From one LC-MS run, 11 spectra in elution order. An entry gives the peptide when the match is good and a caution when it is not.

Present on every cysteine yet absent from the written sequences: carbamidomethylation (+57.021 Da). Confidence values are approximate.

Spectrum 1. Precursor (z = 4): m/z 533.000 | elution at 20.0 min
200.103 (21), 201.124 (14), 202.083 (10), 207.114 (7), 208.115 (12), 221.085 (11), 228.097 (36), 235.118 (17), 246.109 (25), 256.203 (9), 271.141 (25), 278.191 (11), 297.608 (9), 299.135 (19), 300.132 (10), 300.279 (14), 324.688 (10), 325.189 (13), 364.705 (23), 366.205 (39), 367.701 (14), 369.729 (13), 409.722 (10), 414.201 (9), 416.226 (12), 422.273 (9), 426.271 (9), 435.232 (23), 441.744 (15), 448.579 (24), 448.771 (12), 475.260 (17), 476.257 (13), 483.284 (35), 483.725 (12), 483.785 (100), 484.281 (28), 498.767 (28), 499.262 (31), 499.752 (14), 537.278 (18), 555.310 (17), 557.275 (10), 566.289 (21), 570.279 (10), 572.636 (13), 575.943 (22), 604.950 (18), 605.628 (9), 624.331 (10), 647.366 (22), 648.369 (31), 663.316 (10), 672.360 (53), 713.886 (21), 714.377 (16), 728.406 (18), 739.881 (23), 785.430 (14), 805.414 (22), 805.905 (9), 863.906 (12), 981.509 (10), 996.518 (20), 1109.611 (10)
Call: SGTASGGST(+79.97)PHLGGPGPGRPSSK [fair] or SGTASGGS(+79.97)TPHLGGPGPGRPSSK [speculative] or SGTAS(+79.97)GGSTPHLGGPGPGRPSSK [speculative]
Protein's organism: Homo sapiens
Labelled peaks (best match): 672.360: y14 2+, 228.097: b3-H2O, 498.767: y11 2+, 246.109: b3, 448.579: y14 3+, 364.705: y7 2+, 575.943: y18 3+, 713.886: y15-H3PO4 2+, 996.518: y11, 299.135: b4-H2O, 728.406: y7, 604.950: y19 3+, 555.310: y12 2+, 441.744: y9 2+, 785.430: y8, 325.189: internal LGGP, 416.226: y13 3+, 202.083: internal SGG, 1109.611: y12

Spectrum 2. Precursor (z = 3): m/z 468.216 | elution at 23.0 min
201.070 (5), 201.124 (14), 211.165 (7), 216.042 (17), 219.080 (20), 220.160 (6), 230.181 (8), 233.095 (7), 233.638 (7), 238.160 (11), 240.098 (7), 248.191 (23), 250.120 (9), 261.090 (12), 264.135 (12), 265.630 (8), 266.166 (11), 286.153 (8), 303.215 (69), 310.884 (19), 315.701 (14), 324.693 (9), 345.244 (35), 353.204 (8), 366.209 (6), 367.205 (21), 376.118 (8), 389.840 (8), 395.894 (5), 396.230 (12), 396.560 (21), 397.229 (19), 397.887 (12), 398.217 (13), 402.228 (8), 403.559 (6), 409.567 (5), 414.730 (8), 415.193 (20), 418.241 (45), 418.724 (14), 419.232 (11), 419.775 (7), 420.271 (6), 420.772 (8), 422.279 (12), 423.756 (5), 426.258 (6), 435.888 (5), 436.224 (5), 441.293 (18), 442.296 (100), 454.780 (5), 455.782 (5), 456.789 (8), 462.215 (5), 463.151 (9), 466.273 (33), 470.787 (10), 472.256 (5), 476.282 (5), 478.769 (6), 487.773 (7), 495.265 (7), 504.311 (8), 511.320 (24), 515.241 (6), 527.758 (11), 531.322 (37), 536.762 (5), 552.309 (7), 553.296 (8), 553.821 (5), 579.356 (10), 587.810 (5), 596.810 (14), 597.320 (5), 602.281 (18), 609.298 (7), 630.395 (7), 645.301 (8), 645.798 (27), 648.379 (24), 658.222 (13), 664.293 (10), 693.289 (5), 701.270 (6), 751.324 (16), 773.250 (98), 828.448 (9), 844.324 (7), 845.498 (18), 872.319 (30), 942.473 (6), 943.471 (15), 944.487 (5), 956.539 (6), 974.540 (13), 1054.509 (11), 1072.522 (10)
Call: REEY(+79.97)DVLDKR [firm]
Mods: phosphorylation on Y4
Calculated mass: 1401.6290 Da
Bonds covered: 7 of 9
Protein's organism: Homo sapiens
Labelled peaks: 773.250: b5, 303.215: y2, 418.241: y3, 531.322: y4, 872.319: b6, 415.193: b3, 216.042: immonium Y(ph), 315.701: y5 2+, 658.222: b4, 266.166: y4 2+, 286.153: b2, 630.395: y5, 844.324: a6, 462.215: p-H2O 3+

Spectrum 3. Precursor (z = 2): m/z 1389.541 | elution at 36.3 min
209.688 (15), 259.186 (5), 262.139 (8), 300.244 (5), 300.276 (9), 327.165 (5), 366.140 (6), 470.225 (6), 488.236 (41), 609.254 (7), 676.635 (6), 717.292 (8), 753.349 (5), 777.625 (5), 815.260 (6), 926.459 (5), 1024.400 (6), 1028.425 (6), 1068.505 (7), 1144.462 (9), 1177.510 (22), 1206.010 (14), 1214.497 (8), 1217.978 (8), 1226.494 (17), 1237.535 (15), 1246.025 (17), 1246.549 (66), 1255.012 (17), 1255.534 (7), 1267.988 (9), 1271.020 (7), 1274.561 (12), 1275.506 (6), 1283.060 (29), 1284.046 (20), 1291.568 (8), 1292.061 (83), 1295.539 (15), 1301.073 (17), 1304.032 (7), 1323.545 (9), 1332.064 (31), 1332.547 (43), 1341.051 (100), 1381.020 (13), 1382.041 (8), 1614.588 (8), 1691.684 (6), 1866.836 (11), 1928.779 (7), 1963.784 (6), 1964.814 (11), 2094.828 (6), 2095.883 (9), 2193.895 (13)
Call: ATGPPSQNSNIGTGRGS(+79.97)EGDCS(+79.97)PEDK [speculative] or ATGPPSQNS(+79.97)NIGTGRGSEGDCS(+79.97)PEDK [speculative] or ATGPPSQNSNIGT(+79.97)GRGSEGDCS(+79.97)PEDK [speculative]
Labelled peaks (best match): 488.236: y4, 1381.020: p-NH3 2+, 262.139: y2, 815.260: y6, 470.225: y4-H2O, 327.165: b4, 753.349: b8

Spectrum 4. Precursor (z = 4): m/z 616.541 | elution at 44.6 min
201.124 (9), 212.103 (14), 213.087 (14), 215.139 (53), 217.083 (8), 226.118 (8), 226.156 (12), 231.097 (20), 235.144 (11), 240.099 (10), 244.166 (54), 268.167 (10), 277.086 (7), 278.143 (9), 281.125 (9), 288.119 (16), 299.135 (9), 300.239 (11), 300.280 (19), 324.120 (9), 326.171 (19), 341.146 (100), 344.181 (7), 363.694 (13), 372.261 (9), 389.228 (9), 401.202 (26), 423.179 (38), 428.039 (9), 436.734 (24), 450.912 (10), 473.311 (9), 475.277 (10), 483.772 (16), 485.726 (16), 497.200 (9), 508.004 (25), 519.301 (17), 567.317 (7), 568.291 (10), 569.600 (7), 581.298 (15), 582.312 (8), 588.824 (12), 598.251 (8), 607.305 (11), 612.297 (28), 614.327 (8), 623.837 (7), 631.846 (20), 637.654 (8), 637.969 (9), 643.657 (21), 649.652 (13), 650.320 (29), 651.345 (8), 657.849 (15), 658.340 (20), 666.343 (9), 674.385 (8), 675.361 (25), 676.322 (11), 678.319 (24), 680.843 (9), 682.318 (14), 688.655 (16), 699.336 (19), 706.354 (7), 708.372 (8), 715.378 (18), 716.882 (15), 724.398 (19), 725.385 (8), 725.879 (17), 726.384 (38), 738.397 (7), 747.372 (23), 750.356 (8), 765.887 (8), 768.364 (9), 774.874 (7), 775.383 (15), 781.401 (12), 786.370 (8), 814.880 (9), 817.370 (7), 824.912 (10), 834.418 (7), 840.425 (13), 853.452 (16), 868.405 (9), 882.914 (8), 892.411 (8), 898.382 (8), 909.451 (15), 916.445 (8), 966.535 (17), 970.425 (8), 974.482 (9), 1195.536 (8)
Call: LTADPGGSSETSS(+79.97)QVLENHTKPK [good]
Mods: phosphorylation on S13
Calculated mass: 2462.1326 Da
Bonds covered: 12 of 22
Protein's organism: Homo sapiens
Labelled peaks: 341.146: internal ADPG, 244.166: y2, 215.139: b2, 612.297: b7, 401.202: b4, 675.361: y12-H3PO4 2+, 631.846: y11-H3PO4 2+, 699.336: b8, 966.535: y8, 725.879: y13-H3PO4 2+, 483.772: y8 2+, 853.452: y7, 288.119: internal TAD, 212.103: internal PGG, 588.824: y10-NH3 2+, 226.156: y2-H2O, 268.167: b3-H2O, 473.311: y4, 768.364: b9-H2O, 372.261: y3, 299.135: internal PGGS, 680.843: y11 2+, 882.914: y15 2+, 786.370: b9, 774.874: y13 2+

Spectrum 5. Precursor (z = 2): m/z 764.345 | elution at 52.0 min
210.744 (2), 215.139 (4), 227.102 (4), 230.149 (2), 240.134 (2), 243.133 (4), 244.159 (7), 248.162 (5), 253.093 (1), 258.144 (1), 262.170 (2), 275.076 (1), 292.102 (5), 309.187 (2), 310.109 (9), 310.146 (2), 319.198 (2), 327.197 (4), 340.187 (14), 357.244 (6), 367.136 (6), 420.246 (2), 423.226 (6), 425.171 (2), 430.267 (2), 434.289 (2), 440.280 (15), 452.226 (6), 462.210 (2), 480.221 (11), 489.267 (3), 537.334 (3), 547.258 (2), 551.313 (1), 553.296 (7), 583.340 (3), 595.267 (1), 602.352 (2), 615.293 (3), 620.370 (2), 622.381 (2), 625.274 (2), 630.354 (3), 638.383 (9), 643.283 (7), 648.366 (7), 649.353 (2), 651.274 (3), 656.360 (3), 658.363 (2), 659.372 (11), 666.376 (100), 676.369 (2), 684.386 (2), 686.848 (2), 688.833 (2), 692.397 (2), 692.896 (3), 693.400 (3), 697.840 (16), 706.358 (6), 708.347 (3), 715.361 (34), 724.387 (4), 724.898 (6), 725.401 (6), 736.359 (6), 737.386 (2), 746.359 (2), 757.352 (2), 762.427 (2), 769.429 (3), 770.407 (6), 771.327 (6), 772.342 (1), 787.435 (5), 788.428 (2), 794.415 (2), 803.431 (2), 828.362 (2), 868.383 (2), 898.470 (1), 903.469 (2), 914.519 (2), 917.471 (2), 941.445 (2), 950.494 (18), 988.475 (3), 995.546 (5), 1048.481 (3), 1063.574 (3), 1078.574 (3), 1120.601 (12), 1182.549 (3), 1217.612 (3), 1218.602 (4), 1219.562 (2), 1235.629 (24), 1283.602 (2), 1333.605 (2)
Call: GHDGLYQGLS(+79.97)TATK [good]
Mods: phosphorylation on S10
Calculated mass: 1526.6766 Da
Bonds covered: 11 of 13
Protein's organism: Homo sapiens
Labelled peaks: 715.361: p-H3PO4 2+, 1235.629: y12-H3PO4, 950.494: y9-H3PO4, 1120.601: y11-H3PO4, 659.372: y7-H3PO4, 480.221: b5, 310.109: b3, 643.283: b6, 452.226: a5, 367.136: b4, 248.162: y2, 787.435: y8-H3PO4, 292.102: b3-H2O, 489.267: y5-H3PO4, 1063.574: y10-H3PO4, 615.293: a6, 1048.481: y9, 1182.549: b12-H3PO4, 319.198: y3, 686.848: y13-H3PO4 2+, 941.445: b9, 420.246: y4, 828.362: b8, 1333.605: y12, 602.352: y6-H3PO4, 462.210: b5-H2O, 230.149: y2-H2O, 1283.602: b13-H3PO4, 757.352: y7, 868.383: y8-NH3, 625.274: b6-H2O

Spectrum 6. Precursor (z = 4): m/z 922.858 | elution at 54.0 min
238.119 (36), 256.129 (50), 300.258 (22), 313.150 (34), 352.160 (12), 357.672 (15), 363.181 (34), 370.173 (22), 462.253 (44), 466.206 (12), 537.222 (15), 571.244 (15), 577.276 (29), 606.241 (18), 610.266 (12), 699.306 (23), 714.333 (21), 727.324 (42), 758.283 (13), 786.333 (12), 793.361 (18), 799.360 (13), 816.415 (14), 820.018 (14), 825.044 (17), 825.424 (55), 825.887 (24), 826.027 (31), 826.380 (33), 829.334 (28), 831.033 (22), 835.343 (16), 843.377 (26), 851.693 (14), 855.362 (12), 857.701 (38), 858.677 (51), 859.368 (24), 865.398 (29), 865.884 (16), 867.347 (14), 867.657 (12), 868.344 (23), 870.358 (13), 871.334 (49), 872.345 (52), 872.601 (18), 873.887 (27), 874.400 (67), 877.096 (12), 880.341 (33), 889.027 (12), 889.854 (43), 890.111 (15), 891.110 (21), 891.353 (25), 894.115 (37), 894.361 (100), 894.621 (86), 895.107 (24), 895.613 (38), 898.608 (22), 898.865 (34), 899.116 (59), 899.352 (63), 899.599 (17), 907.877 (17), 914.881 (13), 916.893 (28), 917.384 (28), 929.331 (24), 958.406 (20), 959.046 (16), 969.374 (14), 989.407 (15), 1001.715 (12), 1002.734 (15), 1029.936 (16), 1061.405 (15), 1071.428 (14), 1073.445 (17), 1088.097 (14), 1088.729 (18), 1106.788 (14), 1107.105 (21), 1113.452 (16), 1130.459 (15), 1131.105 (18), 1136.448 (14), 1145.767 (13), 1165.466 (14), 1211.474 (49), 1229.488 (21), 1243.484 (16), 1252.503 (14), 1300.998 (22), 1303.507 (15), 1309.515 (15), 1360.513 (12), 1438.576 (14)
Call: SPAGGGGSGASSTNGGLHYSEPESGCS(+79.97)SDDEHDVGMR [speculative] or SPAGGGGSGASSTNGGLHYSEPESGCSS(+79.97)DDEHDVGMR [speculative] or SPAGGGGSGASSTNGGLHYSEPES(+79.97)GCSSDDEHDVGMR [speculative]
Labelled peaks (best match): 256.129: b3, 462.253: y4, 238.119: b3-H2O, 313.150: b4, 363.181: y3, 880.341: y16-H3PO4 2+, 577.276: y5, 843.377: y7, 929.331: y16 2+, 699.306: b10, 370.173: b5, 1300.998: y23 2+, 1107.105: y32 3+, 714.333: y6, 1229.488: y11-H3PO4, 958.406: y8, 1073.445: y9, 907.877: b21-NH3 2+, 537.222: y9 2+, 357.672: y6 2+, 571.244: b8, 1071.428: b14-NH3, 1088.097: y31 3+, 799.360: b19-H2O 2+, 466.206: b7-H2O, 352.160: b5-H2O, 786.333: b11, 855.362: b12-H2O, 867.657: y23 3+, 610.266: b9-H2O

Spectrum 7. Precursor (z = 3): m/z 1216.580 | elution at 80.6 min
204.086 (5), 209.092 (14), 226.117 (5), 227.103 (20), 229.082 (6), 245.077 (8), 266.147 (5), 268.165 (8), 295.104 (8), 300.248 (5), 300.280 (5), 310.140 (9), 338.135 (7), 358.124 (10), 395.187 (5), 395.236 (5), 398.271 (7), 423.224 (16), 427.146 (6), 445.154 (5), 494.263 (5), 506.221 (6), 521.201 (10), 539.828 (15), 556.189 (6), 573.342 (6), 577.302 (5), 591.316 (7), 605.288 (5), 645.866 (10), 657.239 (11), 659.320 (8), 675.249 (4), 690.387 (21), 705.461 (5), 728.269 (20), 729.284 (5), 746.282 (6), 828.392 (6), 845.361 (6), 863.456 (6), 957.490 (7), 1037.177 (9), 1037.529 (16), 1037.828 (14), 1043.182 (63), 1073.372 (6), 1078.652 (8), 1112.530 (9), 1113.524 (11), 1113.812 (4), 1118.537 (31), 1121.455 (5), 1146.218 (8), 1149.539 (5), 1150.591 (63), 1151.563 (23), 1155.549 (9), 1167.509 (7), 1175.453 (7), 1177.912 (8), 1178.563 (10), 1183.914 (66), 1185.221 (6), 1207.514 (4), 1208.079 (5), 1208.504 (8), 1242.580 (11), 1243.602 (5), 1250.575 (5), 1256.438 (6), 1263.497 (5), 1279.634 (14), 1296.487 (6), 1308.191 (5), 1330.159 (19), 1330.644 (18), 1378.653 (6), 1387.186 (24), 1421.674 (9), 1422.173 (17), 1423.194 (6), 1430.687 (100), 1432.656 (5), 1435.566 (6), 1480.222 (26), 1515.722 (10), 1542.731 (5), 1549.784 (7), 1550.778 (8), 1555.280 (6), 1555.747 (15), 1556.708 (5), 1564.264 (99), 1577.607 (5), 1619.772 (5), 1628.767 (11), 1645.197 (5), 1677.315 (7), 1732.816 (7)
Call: IT(+79.97)PEPAVSNTEEPSTTSTASNYPDVLTRPSLHR [good]
Mods: phosphorylation on T2
Calculated mass: 3646.7152 Da
Bonds covered: 14 of 32
Protein's organism: Homo sapiens
Labelled peaks: 1430.687: y26 2+, 1564.264: y29 2+, 1183.914: p-H3PO4 3+, 1150.591: y21 2+, 1480.222: y27 2+, 1387.186: y25 2+, 690.387: b7-H3PO4, 227.103: internal PE, 1330.159: y24 2+, 1422.173: y26-NH3 2+, 423.224: b4-H3PO4, 539.828: y9 2+, 1555.747: y29-NH3 2+, 209.092: internal PE-H2O, 1279.634: y23 2+, 1628.767: y30 2+, 1515.722: y28 2+, 645.866: y11 2+, 521.201: b4, 1421.674: y26-H2O 2+, 1078.652: y9, 268.165: internal PAV, 295.104: b2, 1677.315: y31 2+, 957.490: y17 2+, 591.316: b6-H3PO4, 863.456: y15 2+, 1555.280: y29-H2O 2+, 1378.653: y25-NH3 2+, 494.263: internal PEPAV, 1619.772: b31-H3PO4 2+, 1250.575: b12-H3PO4

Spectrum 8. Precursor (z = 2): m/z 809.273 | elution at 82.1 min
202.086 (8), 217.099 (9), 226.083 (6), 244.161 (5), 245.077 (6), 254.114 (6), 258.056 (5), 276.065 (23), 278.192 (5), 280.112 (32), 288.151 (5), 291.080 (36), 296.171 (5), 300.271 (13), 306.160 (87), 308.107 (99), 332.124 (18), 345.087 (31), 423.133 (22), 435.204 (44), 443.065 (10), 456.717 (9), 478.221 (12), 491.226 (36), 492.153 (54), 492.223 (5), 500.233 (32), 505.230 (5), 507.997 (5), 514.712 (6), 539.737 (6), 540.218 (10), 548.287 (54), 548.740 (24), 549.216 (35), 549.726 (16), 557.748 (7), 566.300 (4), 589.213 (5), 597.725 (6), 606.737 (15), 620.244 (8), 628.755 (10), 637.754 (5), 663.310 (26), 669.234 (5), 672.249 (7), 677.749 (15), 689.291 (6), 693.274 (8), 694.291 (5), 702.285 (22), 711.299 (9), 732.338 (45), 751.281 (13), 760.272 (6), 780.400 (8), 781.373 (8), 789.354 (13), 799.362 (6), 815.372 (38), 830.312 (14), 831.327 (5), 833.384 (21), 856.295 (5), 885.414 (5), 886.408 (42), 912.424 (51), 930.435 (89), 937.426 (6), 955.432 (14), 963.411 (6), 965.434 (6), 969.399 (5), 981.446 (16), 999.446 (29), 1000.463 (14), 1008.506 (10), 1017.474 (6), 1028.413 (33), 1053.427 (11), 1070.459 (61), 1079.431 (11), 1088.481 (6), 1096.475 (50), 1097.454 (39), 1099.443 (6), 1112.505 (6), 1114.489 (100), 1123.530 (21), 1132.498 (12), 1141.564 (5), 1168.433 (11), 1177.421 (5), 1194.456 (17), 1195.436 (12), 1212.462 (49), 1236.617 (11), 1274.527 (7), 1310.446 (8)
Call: FCDS(+79.97)PTS(+79.97)DLEMR [firm]
Mods: phosphorylation on S4 and phosphorylation on S7
Calculated mass: 1616.5289 Da
Bonds covered: 8 of 11
Protein's organism: Homo sapiens
Labelled peaks: 308.107: b2, 930.435: y8-H3PO4, 306.160: y2, 492.153: b4-H3PO4, 548.287: y4, 1212.462: y10-H3PO4, 732.338: y6-H3PO4, 435.204: y3, 549.216: y9-H3PO4 2+, 1028.413: y8, 280.112: a2, 663.310: y5, 276.065: internal CD, 423.133: b3, 833.384: y7-H3PO4, 606.737: y10-H3PO4 2+, 830.312: y6, 443.065: internal CDS(+79.97), 1310.446: y10, 514.712: y8 2+, 589.213: b5-H3PO4, 288.151: y2-H2O

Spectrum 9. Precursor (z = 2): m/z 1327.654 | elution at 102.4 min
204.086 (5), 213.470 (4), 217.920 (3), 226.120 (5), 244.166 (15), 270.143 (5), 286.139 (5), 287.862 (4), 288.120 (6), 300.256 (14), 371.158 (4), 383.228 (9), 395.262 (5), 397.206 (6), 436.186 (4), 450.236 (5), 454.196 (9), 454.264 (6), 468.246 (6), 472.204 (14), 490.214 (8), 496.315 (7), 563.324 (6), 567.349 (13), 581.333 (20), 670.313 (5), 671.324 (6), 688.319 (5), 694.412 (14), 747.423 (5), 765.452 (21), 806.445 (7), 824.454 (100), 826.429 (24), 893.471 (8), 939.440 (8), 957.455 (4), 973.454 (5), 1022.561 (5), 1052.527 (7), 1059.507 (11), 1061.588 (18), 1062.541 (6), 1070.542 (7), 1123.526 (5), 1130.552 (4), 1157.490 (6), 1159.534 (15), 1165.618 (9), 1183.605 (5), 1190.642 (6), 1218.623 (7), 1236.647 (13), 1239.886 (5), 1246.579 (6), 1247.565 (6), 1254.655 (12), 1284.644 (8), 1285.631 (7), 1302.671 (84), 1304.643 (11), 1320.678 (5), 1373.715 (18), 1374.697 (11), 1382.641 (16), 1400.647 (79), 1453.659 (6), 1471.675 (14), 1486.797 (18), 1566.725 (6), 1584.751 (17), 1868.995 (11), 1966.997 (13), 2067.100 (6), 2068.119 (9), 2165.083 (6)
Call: ADTTTPTPTAILAPGSPAS(+79.97)PPGSLEPK [good]
Mods: phosphorylation on S19
Calculated mass: 2653.2888 Da
Bonds covered: 11 of 26
Protein's organism: Homo sapiens
Labelled peaks: 824.454: y8, 1302.671: y14-H3PO4, 1400.647: y14, 581.333: internal PTPTAI, 1373.715: y15-H3PO4, 1486.797: y16-H3PO4, 1584.751: y16, 1382.641: y14-H2O, 1159.534: y11, 244.166: y2, 472.204: b5-H2O, 1471.675: y15, 1966.997: y20, 1236.647: b13-H2O, 567.349: internal PTAILA, 1254.655: b13, 1868.995: y20-H3PO4, 383.228: internal PTAI, 1165.618: b12-H2O, 2068.119: y22-H3PO4 13C, 490.214: b5, 893.471: y9-H3PO4, 939.440: b10-H2O, 1070.542: b11, 496.315: internal PTAIL, 1052.527: b11-H2O, 806.445: y8-H2O, 468.246: internal PTPTA, 1246.579: y12, 2067.100: y22-H3PO4, 288.120: b3, 397.206: internal TPTP, 1453.659: y15-H2O, 2165.083: y22, 1183.605: b12, 688.319: b7, 670.313: b7-H2O, 270.143: internal PTA, 973.454: y9-H2O, 226.120: internal APG, 957.455: b10, 371.158: b4-H2O

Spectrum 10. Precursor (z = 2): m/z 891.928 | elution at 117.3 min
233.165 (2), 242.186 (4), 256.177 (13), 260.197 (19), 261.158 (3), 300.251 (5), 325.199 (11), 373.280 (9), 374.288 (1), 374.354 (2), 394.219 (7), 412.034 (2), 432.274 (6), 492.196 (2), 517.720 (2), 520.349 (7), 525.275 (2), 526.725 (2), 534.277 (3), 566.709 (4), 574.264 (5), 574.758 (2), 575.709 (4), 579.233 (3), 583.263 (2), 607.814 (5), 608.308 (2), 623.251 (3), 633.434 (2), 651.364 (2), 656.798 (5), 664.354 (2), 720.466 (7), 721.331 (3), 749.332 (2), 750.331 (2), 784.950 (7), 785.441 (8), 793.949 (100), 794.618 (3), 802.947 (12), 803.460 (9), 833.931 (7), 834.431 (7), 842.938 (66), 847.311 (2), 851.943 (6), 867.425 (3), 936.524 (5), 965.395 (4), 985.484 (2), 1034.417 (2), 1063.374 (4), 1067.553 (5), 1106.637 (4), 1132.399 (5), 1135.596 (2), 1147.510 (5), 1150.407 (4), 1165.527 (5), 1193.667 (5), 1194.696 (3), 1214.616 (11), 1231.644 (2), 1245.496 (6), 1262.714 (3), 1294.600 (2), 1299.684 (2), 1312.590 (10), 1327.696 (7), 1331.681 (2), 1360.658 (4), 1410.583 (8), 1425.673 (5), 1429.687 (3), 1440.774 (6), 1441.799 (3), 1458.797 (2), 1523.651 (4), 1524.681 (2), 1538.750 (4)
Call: RVS(+79.97)S(+79.97)SGLTDSLFILK [good] or RVS(+79.97)SS(+79.97)GLTDSLFILK [speculative]
Mods: phosphorylation on S3 and phosphorylation on S4
Calculated mass: 1781.8366 Da
Bonds covered: 10 of 14
Protein's organism: Homo sapiens
Labelled peaks (best match): 842.938: p-H3PO4 2+, 260.197: y2, 256.177: b2, 325.199: b3-H3PO4, 1312.590: b12-H3PO4, 373.280: y3, 1410.583: b12, 520.349: y4, 720.466: y6, 1245.496: b11-H2O, 1193.667: y11, 1425.673: b13-H3PO4, 656.798: b12-H3PO4 2+, 1132.399: b10-H2O, 1165.527: b11-H3PO4, 936.524: y8, 242.186: y2-H2O, 1106.637: y10, 1523.651: b13, 1063.374: b9, 965.395: b9-H3PO4, 566.709: b10-H2O 2+, 1538.750: b14-H3PO4, 1360.658: y12, 1150.407: b10, 575.709: b10 2+, 1262.714: y12-H3PO4, 1429.687: y13-H3PO4, 579.233: b5-H3PO4, 261.158: internal LF, 623.251: b11-H2O 2+, 233.165: internal LF-CO, 847.311: b7, 583.263: b11-H3PO4 2+, 526.725: b10-H3PO4 2+, 492.196: b4-H3PO4, 749.332: b7-H3PO4, 633.434: y5

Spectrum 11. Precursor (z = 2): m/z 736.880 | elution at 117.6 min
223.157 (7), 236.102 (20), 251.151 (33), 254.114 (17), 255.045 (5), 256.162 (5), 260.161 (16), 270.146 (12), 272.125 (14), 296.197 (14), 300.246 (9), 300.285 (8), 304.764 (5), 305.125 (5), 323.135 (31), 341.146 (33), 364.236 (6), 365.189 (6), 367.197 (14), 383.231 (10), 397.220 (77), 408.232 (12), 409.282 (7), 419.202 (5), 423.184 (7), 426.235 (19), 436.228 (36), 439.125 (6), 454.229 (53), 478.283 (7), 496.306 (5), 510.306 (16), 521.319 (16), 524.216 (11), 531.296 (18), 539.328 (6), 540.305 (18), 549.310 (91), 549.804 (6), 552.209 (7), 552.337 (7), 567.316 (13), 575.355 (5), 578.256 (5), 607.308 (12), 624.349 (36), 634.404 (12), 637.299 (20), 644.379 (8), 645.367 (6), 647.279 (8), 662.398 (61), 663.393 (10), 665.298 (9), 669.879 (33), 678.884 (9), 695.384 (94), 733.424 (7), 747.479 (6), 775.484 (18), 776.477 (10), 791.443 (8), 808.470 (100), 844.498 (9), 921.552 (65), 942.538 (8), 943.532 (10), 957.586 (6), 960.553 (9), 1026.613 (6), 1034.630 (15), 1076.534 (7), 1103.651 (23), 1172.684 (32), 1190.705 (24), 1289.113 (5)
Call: SPSS(+79.97)LLIANLHLQ [good]
Mods: phosphorylation on S4
Calculated mass: 1471.7436 Da
Bonds covered: 9 of 12
Protein's organism: Homo sapiens
Labelled peaks: 808.470: y7, 695.384: y6, 397.220: y3, 921.552: y8, 454.229: b5-H3PO4, 624.349: y5, 436.228: internal ANLH, 251.151: internal LH, 341.146: b4-H3PO4, 1190.705: y11-H3PO4, 1103.651: y10-H3PO4, 637.299: a6, 254.114: b3-H2O, 260.161: y2, 510.306: y4, 1034.630: y9, 272.125: b3, 567.316: b6-H3PO4, 607.308: b11 2+, 524.216: a5, 665.298: b6, 644.379: y12-H3PO4 2+, 791.443: y7-NH3, 647.279: b6-H2O, 1076.534: b10, 223.157: internal LH-CO, 552.209: b5, 552.337: y10-H3PO4 2+, 364.236: internal LHL, 439.125: b4

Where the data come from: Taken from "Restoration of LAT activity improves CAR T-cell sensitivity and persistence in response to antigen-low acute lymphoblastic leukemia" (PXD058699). The sample material stems from Homo sapiens. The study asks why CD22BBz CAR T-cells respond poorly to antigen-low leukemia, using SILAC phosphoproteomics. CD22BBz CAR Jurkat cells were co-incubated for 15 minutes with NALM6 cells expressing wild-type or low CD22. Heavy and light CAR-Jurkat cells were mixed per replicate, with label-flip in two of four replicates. SDS/TCEP lysis, SP3 digestion with Lys-C/trypsin, TiO2 then Fe-NTA phosphopeptide enrichment, high-pH C18 fractionation into 12 concatenated fractions; SILAC (light/medium/heavy) analysed on Q Exactive HF-X. The sample: strain: Jurkat (CD22BBz CAR clone) co-incubated with NALM6; material: cells; time: 15 min co-incubation; extract: phosphopeptides (TiO2 and Fe-NTA enrichment); fraction: high pH fraction 5. For digestion, trypsin was used. Note that the data were acquired on Q Exactive HF-X with HCD fragmentation.